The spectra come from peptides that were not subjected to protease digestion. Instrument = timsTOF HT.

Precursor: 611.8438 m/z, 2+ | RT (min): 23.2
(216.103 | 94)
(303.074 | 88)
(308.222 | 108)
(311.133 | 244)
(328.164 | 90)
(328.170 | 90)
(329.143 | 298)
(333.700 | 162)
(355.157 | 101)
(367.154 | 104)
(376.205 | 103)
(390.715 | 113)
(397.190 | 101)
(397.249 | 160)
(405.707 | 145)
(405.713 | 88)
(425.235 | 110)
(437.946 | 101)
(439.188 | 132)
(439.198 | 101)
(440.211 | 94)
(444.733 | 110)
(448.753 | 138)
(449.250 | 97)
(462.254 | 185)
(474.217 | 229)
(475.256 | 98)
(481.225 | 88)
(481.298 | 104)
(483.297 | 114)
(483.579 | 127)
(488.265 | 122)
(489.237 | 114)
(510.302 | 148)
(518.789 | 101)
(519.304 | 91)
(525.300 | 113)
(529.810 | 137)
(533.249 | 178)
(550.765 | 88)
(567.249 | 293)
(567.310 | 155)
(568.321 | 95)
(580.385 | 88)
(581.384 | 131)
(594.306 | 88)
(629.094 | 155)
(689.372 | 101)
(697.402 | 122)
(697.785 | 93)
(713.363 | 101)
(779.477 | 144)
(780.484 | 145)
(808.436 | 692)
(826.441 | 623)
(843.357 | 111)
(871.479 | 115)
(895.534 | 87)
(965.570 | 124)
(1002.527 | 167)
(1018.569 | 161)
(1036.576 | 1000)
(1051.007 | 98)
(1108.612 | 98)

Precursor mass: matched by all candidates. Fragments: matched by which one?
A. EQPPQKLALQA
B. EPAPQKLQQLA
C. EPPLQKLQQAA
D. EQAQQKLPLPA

Option D. Matches (b and y ions) = 4 for A, 1 for B, 1 for C and 10 for D.

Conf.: 0.99
Fragment annotation:
311.133	b3-H2O
329.143	b3
397.249	y4
439.198	b4-H2O
462.254	b8 2+
483.297	y9 2+
518.789	b9 2+
567.249	b5-H2O
567.310	b10 2+
713.363	b6
808.436	b7-H2O
826.441	b7
965.570	y9
1018.569	b9-H2O
1036.576	b9